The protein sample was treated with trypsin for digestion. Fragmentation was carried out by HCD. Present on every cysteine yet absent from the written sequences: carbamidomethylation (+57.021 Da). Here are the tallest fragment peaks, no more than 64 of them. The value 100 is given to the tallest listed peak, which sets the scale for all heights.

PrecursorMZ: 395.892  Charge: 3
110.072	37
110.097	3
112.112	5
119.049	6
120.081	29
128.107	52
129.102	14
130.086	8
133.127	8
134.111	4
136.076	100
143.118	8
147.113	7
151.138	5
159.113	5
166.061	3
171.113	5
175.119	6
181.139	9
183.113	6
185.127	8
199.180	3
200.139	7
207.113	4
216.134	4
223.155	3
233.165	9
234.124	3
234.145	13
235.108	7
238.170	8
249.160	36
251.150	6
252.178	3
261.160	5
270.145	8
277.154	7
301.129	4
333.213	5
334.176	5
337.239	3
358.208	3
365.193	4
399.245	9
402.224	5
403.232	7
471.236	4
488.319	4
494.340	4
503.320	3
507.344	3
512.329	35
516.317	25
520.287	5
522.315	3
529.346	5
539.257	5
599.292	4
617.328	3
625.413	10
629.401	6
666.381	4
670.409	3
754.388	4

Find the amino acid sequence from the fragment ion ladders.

At charge 3+, a precursor m/z of 395.892 gives a neutral mass of 1184.654 Da.

y-ion series, C-terminus onward, starting at 19.018 (water plus a proton):
y1 147.113: +128.095 = K
y2 234.145: +87.032 = S
y3 333.213: +99.068 = V
y5 503.320: +170.107 = a gap, perhaps A + V, or G + L/I
y6 666.381: +163.061 = Y
Last y ion to MH+: 519.28 = a gap of unknown composition

b ions read from the N-terminal end; the starting point is a proton (1.007):
b ion 270.145: +269.138 = a gap of unknown composition
b ion 520.287: +250.142 = a gap, perhaps H + L/I
b ion 754.388: +234.101 = a gap, perhaps A + Y, or F + S, or H + P

Joining the ladders at b 754.388 and y 503.320: 71.04 = A
Joining the ladders at b 754.388 and y 333.213: 99.07 = V

What the steps support is <gap 269.138><gap 250.142>YAVVSK; they leave the rest open.

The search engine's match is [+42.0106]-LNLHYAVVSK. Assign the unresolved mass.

- [+42.0106]-LN: calculated 269.138, observed 269.138
- LH: calculated 250.143, observed 250.142
The peptide's calculated mass is 1184.655 Da.

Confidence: very strong, 99%
What each peak is: 110.072 (immonium H), 128.107 (a1), 129.102 (y1-H2O), 130.086 (y1-NH3), 136.076 (immonium Y), 143.118 (AV-CO internal), 147.113 (y1), 171.113 (AV internal), 207.113 (YA-CO internal), 216.134 (y2-H2O), 223.155 (LH-CO internal), 234.145 (y2), 235.108 (YA internal), 251.150 (LH internal), 270.145 (b2), 301.129 (HY internal), 333.213 (y3), 334.176 (YAV internal), 365.193 (NLH internal), 402.224 (y7^2+), 471.236 (HYAV internal), 503.320 (y5), 520.287 (b4), 666.381 (y6), 754.388 (b6)